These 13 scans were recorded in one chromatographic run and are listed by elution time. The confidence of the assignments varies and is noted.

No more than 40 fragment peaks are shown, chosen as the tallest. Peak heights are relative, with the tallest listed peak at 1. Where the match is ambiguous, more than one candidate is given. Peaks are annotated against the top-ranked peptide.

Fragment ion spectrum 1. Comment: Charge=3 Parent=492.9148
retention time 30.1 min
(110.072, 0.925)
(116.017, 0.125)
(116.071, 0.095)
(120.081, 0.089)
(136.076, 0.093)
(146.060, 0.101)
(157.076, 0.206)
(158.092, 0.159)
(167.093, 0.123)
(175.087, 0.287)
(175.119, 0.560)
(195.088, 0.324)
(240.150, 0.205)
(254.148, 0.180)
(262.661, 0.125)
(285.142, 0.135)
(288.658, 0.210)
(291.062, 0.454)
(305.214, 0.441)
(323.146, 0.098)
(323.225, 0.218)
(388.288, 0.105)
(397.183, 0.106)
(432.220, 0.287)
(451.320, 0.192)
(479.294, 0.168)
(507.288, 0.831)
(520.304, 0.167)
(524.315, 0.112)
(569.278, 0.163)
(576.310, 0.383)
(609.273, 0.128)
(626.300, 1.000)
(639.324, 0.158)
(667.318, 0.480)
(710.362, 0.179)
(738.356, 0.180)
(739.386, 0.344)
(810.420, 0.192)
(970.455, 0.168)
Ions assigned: 175.12 is y1 +R; 432.22 is y3 +QE; 569.28 is y4 +H; 285.14 is y4^2; 626.30 is y5 +G; 739.39 is y6 +I; 810.42 is y7 +A; 970.46 is y8 +C[Carbamidomethyl]; 507.29 is b1 +[TMTpro]-W[Oxidation]; 667.32 is b2 +C[Carbamidomethyl]; 738.36 is b3 +A; 158.09 is y1-NH3; 609.27 is y5-NH3; 479.29 is a1; 639.32 is a2; 710.36 is a3; 167.09 is internal GH-CO; 195.09 is internal GH; 323.15 is internal GHQ; 110.07 is H immonium; 305.21 is tag ion
Match: [TMTpro]-W[Oxidation]C[Carbamidomethyl]AIGHQER
Match confidence: fairly confident
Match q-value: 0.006
Residues the ladder does not order: Q7-E8

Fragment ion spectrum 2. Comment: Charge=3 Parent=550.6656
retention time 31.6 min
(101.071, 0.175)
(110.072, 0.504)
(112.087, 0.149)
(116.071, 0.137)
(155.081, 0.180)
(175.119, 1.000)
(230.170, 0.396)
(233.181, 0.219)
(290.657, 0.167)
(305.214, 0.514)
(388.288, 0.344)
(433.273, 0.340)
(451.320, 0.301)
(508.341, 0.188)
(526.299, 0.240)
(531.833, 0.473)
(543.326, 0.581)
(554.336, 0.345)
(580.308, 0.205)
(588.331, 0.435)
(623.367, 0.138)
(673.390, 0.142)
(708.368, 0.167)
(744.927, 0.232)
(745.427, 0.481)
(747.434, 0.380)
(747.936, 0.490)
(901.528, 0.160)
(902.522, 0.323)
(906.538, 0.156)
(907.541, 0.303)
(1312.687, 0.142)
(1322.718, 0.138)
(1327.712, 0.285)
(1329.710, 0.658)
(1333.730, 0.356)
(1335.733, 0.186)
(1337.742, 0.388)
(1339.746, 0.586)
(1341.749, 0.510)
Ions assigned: 175.12 is y1 +R; 543.33 is y5; 531.83 is y7^2 +SK[TMTpro]; 588.33 is b3 +[TMTpro]-PAD; 554.34 is b5^2 +SK[TMTpro]; 526.30 is y5-NH3; 673.39 is b8-NH3^2; 112.09 is R-NH3 immonium; 305.21 is tag ion
Match: [TMTpro]-PADSK[TMTpro]PGTIR
Match confidence: tentative

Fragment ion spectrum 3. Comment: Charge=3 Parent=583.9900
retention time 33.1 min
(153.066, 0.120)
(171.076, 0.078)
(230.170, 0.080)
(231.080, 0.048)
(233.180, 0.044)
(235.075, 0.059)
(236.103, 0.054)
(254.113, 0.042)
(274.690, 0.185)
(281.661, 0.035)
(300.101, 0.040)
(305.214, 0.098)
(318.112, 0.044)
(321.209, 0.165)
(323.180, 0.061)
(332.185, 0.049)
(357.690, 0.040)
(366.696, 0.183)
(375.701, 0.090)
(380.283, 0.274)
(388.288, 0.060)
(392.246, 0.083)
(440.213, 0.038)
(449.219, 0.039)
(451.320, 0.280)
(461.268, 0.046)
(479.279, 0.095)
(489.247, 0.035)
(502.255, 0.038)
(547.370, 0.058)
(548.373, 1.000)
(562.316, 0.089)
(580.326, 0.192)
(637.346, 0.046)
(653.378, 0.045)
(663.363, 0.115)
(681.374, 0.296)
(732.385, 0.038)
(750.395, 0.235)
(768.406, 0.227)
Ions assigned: 451.32 is y1 +K[TMTpro]; 548.37 is y2 +P; 274.69 is y2^2; 392.25 is b1 +[TMTpro]-S; 479.28 is b2 +S; 580.33 is b3 +T; 681.37 is b4 +T; 768.41 is b5 +S; 461.27 is b2-H2O; 562.32 is b3-H2O; 663.36 is b4-H2O; 750.40 is b5-H2O; 653.38 is a4; 235.08 is internal SM[Oxidation]; 305.21 is tag ion
Match: [TMTpro]-SSTTSM[Oxidation]TSVPK[TMTpro]
Match confidence: confident
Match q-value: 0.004
Residues the ladder does not order: M6-V9

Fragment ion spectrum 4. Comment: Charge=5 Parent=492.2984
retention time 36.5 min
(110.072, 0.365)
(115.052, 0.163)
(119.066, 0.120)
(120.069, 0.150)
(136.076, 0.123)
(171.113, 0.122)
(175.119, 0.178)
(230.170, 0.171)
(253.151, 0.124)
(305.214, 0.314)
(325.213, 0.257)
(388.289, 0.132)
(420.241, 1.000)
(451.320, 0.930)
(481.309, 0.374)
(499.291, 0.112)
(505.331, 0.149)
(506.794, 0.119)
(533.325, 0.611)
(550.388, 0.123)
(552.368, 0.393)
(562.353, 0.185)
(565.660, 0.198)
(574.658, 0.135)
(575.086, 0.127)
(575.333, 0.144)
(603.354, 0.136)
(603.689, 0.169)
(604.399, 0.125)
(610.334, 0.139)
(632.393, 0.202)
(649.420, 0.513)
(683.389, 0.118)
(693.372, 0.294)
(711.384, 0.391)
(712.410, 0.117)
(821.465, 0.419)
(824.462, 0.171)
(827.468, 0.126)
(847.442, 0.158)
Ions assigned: 451.32 is y1 +K[TMTpro]; 550.39 is y2 +V; 481.31 is y6^2; 420.24 is b1 +[TMTpro]-D; 533.33 is b2 +L; 632.39 is b3 +V; 499.29 is b10^3; 505.33 is a2; 604.40 is a3; 305.21 is tag ion
Match: [TMTpro]-DLVIERPRPDSRPAVK[TMTpro] at M+1
Match confidence: fairly confident
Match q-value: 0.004
Residues the ladder does not order: I4-D10, S11-A14

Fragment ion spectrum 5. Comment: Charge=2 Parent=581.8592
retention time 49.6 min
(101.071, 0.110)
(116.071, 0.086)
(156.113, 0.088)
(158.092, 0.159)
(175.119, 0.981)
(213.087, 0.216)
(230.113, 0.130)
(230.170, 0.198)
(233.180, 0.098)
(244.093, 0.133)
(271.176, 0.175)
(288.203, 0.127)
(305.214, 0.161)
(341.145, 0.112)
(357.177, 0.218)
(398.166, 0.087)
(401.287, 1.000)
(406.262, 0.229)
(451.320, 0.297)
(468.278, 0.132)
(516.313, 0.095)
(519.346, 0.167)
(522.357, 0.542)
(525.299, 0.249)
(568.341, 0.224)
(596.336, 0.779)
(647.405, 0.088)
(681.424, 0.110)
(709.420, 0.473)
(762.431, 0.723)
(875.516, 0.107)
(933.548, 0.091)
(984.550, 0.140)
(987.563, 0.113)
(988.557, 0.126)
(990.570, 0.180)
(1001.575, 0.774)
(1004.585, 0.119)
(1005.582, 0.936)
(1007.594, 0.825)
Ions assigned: 175.12 is y1 +R; 288.20 is y2 +I; 401.29 is y3 +I; 516.31 is y4 +D; 406.26 is b1 +[TMTpro]-T; 519.35 is b2 +L; 647.41 is b3 +Q; 762.43 is b4 +D; 875.52 is b5 +I; 158.09 is y1-NH3; 271.18 is y2-NH3; 357.18 is internal LQD; 101.07 is Q immonium; 305.21 is tag ion
Match: [TMTpro]-TLQDIIR
Match confidence: confident
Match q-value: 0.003
Residues the ladder does not order: none

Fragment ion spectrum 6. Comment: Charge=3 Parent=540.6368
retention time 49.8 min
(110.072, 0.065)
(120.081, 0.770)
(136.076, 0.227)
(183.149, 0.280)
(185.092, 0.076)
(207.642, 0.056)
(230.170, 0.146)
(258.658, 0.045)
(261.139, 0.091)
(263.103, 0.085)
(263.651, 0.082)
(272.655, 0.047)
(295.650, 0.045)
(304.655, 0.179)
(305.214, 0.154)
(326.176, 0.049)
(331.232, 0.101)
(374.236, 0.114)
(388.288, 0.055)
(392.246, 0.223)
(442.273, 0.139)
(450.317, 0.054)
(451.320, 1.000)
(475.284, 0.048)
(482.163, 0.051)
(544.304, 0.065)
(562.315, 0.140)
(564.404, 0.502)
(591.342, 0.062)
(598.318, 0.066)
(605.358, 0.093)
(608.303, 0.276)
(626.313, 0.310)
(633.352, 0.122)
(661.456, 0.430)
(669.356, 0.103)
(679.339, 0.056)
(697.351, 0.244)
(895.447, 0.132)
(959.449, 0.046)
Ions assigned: 451.32 is y1 +K[TMTpro]; 564.40 is y2 +L; 661.46 is y3 +P; 331.23 is y3^2; 392.25 is b1 +[TMTpro]-S; 626.31 is b3 +M[Oxidation]S; 697.35 is b4 +A; 959.45 is b6 +FD; 475.28 is b2-CH4SO; 562.32 is b3-CH4SO; 608.30 is b3-H2O; 633.35 is b4-CH4SO; 679.34 is b4-H2O; 895.45 is b6-CH4SO; 598.32 is a3; 669.36 is a4; 263.10 is internal FD; 120.08 is F immonium; 305.21 is tag ion
Match: [TMTpro]-SM[Oxidation]SAFDPLK[TMTpro]
Match confidence: confident
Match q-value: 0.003
Residues the ladder does not order: M2-S3, F5-D6

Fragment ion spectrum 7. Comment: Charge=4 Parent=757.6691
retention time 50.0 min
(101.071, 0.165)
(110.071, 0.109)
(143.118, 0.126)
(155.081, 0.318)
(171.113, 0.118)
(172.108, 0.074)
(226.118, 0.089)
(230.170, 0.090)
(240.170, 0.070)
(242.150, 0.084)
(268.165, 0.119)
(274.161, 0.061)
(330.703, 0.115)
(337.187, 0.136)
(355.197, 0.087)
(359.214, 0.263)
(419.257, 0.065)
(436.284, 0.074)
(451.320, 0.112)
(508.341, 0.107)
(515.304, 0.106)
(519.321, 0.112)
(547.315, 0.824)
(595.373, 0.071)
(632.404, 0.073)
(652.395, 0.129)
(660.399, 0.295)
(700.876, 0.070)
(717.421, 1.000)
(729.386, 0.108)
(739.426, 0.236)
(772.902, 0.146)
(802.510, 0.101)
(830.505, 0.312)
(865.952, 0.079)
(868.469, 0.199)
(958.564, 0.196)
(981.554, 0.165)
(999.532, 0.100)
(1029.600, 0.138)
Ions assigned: 451.32 is y1 +K[TMTpro]; 508.34 is y2 +G; 595.37 is y3 +S; 652.40 is y4 +G; 739.43 is y5 +S; 868.47 is y6 +E; 981.55 is y7 +L; 700.88 is y11^2; 729.39 is y12^2 +G; 772.90 is y13^2 +S; 865.95 is y15^2 +SV; 999.53 is y18^2 +PGL; 419.26 is b2 +[TMTpro]-GG; 547.32 is b3 +Q; 660.40 is b4 +I; 717.42 is b5 +G; 830.51 is b6 +L; 958.56 is b7 +Q; 1029.60 is b8 +A; 519.32 is a3; 632.40 is a4; 802.51 is a6; 143.12 is internal IG-CO; 155.08 is internal PG; 171.11 is internal IG; 226.12 is internal PQ; 242.15 is internal QI; 268.17 is internal PGL; 355.20 is internal PGLS; 101.07 is Q immonium; 110.07 is H immonium
Match: [TMTpro]-GGQIGLQAPGLSVSGPQGHLESGSGK[TMTpro] at M+1
Match confidence: confident
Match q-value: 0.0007
Residues the ladder does not order: G1-G2, P9-L11, S12-V13, P16-H19

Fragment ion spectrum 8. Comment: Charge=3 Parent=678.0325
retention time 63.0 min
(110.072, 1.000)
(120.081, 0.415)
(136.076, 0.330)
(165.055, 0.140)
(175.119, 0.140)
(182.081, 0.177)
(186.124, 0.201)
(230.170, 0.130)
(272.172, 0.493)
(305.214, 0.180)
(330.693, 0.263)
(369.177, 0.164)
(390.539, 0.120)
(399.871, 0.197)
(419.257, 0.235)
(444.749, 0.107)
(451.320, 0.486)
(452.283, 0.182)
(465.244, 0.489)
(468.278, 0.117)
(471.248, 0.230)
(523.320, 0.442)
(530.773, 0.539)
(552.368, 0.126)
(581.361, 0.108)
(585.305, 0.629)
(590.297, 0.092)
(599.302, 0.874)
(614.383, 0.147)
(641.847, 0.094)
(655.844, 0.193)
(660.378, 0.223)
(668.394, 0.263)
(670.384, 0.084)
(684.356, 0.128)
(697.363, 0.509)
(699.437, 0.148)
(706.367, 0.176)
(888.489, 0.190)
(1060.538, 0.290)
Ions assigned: 182.08 is y1 +Y; 452.28 is b1 +[TMTpro]-F; 523.32 is b2 +A; 660.38 is b3 +H; 330.69 is b3^2; 888.49 is b5 +ID; 444.75 is b5^2; 1060.54 is b7 +GD; 530.77 is b7^2; 599.30 is b8^2 +H; 655.84 is b9^2 +L; 706.37 is b10^2 +T; 590.30 is b8-H2O^2; 697.36 is b10-H2O^2; 110.07 is H immonium; 120.08 is F immonium; 136.08 is Y immonium; 305.21 is tag ion
Match: [TMTpro]-FAHIDGDHLTLLNVY
Match confidence: confident
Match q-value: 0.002
Residues the ladder does not order: I4-D5, G6-D7, L11-V14

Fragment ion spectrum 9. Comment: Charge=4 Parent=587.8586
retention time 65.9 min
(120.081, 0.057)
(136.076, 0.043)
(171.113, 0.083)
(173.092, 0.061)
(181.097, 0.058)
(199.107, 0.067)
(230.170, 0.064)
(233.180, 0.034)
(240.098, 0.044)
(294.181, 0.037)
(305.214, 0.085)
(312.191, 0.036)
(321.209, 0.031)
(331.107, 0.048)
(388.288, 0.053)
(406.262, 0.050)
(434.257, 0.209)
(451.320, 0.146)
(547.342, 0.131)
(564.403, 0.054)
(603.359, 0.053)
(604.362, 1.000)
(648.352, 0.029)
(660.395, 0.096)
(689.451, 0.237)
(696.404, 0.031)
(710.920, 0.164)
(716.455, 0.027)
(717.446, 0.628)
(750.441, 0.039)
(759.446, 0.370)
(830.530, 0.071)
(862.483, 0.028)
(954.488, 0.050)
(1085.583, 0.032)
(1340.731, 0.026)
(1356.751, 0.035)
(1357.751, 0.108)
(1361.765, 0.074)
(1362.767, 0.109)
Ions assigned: 451.32 is y1 +K[TMTpro]; 564.40 is y2 +L; 660.40 is y8^2; 710.92 is y9^2 +T; 759.45 is y10^2 +P; 434.26 is b1 +[TMTpro]-E; 547.34 is b2 +L; 604.36 is b3 +G; 717.45 is b4 +I; 830.53 is b5 +I; 750.44 is y10-H2O^2; 406.26 is a1; 689.45 is a4; 171.11 is internal LG; 181.10 is internal PT-H2O; 199.11 is internal PT; 294.18 is internal IPT-H2O; 312.19 is internal IPT; 696.40 is internal PTIIRD; 305.21 is tag ion
Match: [TMTpro]-ELGIIPTIIRDEELK[TMTpro] at M+1
Match confidence: confident
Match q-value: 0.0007
Residues the ladder does not order: I8-E13

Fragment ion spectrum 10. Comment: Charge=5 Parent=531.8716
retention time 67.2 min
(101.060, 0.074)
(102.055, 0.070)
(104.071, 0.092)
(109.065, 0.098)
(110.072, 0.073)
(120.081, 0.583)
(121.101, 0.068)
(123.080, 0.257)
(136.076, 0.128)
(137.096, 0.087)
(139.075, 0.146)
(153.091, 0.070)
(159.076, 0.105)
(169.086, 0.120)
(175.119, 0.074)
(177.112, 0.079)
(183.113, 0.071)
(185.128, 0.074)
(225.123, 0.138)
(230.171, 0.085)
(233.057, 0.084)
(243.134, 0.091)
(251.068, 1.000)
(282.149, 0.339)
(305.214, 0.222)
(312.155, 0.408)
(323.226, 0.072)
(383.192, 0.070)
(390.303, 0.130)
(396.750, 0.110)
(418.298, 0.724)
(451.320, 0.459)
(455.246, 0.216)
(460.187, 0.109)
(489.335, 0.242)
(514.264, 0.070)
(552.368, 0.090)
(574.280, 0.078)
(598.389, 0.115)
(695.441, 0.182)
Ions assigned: 451.32 is y1 +K[TMTpro]; 598.39 is y2 +F; 695.44 is y3 +P; 396.75 is y4^2 +P; 418.30 is b1 +[TMTpro]-L; 489.34 is b2 +A; 390.30 is a1; 102.06 is E immonium; 120.08 is F immonium; 305.21 is tag ion
Match: [TMTpro]-LATGSDDNC[Carbamidomethyl]AAFFEGPPFK[TMTpro] at M+3
Match confidence: leaning

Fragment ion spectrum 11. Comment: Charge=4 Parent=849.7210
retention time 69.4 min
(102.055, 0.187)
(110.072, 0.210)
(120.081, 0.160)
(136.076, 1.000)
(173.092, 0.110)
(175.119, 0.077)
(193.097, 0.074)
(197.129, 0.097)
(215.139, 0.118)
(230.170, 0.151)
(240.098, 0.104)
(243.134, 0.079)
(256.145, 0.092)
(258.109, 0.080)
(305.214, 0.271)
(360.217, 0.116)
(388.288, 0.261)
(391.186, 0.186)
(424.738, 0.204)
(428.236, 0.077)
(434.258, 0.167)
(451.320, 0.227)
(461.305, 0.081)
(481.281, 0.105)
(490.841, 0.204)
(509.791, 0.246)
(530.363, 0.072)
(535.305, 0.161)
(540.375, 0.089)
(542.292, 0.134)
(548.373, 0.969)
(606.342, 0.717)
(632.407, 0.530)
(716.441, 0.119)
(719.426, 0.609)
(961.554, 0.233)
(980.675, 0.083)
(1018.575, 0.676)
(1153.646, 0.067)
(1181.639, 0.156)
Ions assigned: 451.32 is y1 +K[TMTpro]; 548.37 is y2 +P; 980.68 is y3 +K[TMTpro]; 490.84 is y3^2; 540.38 is y4^2 +V; 434.26 is b1 +[TMTpro]-E; 535.31 is b2 +T; 606.34 is b3 +A; 719.43 is b4 +I; 961.55 is b6 +EL; 1018.58 is b7 +G; 1181.64 is b8 +Y; 530.36 is y2-H2O; 1153.65 is a8; 173.09 is internal TA; 197.13 is internal LT-H2O; 215.14 is internal LT; 240.10 is internal EQ-H2O; 243.13 is internal IE; 258.11 is internal EQ; 102.06 is E immonium; 120.08 is F immonium; 136.08 is Y immonium; 305.21 is tag ion
Match: [TMTpro]-ETAIELGYLTAEQFDEW[Oxidation]VK[TMTpro]PK[TMTpro]
Match confidence: leaning

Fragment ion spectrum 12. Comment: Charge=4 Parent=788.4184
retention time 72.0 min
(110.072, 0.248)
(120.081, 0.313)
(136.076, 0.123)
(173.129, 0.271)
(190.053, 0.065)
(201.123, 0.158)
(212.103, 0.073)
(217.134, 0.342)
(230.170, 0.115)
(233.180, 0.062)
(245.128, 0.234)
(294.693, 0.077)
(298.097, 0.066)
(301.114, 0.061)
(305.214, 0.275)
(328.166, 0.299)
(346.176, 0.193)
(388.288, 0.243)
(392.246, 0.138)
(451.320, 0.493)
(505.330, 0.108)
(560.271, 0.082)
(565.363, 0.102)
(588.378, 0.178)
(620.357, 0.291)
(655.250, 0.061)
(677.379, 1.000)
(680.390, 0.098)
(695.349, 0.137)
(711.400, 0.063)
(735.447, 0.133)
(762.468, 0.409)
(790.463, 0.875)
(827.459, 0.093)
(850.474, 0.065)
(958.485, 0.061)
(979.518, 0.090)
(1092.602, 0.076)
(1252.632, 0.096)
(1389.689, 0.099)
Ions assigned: 451.32 is y1 +K[TMTpro]; 588.38 is y2 +H; 294.69 is y2^2; 735.45 is y3 +F; 850.47 is y4 +D; 979.52 is y5 +E; 1092.60 is y6 +I; 1252.63 is y7 +C[Carbamidomethyl]; 1389.69 is y8 +H; 695.35 is y8^2; 958.49 is y14^2; 392.25 is b1 +[TMTpro]-S; 505.33 is b2 +L; 620.36 is b3 +D; 677.38 is b4 +G; 790.46 is b5 +I; 762.47 is a5; 173.13 is internal TV-CO; 201.12 is internal TV; 217.13 is internal PF-CO; 245.13 is internal PF; 298.10 is internal HC[Carbamidomethyl]; 301.11 is internal DAGG; 328.17 is internal PFT-H2O; 346.18 is internal PFT; 560.27 is internal PFTVD; 110.07 is H immonium; 120.08 is F immonium; 305.21 is tag ion
Match: [TMTpro]-SLDGIPFTVDAGGLIHC[Carbamidomethyl]IEDFHK[TMTpro] at M+1
Match confidence: confident
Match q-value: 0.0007
Residues the ladder does not order: P6-V9, D10-I15

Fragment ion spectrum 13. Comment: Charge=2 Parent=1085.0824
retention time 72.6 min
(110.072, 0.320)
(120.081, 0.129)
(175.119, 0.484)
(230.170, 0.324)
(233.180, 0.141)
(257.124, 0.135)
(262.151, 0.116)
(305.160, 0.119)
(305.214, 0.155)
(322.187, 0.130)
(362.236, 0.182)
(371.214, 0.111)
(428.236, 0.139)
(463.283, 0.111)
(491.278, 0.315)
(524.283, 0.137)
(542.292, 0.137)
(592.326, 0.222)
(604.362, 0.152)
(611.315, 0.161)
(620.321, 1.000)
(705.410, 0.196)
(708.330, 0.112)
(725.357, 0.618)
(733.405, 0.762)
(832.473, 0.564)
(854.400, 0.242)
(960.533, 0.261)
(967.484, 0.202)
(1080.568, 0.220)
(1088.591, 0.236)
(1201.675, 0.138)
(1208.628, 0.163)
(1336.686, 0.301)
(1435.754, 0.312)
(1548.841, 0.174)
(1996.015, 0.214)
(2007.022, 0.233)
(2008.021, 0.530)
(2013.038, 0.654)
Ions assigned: 175.12 is y1 +R; 322.19 is y2 +F; 524.28 is y4 +TT; 611.32 is y5 +S; 725.36 is y6 +N; 854.40 is y7 +E; 967.48 is y8 +I; 1080.57 is y9 +L; 1208.63 is y10 +Q; 1336.69 is y11 +Q; 1435.75 is y12 +V; 1548.84 is y13 +I; 362.24 is b1 +[TMTpro]-G; 491.28 is b2 +E; 620.32 is b3 +E; 733.41 is b4 +I; 832.47 is b5 +V; 960.53 is b6 +Q; 1088.59 is b7 +Q; 1201.68 is b8 +L; 305.16 is y2-NH3; 708.33 is y6-NH3; 463.28 is a2; 592.33 is a3; 705.41 is a4; 257.12 is internal QQ; 120.08 is F immonium; 305.21 is tag ion
Match: [TMTpro]-GEEIVQQLIENSTTFR at M+1
Match confidence: confident
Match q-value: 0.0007
Residues the ladder does not order: none

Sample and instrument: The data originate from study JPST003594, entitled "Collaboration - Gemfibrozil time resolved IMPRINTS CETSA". The sample under study is from Homo sapiens. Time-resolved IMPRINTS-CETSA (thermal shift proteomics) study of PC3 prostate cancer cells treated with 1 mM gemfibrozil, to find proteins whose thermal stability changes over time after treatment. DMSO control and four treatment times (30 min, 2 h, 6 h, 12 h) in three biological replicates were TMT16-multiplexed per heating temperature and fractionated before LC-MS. Experimental condition: strain: PC3; fraction: 12. Protease for the digest: trypsin. MS/MS on Q Exactive, fragmentation by HCD.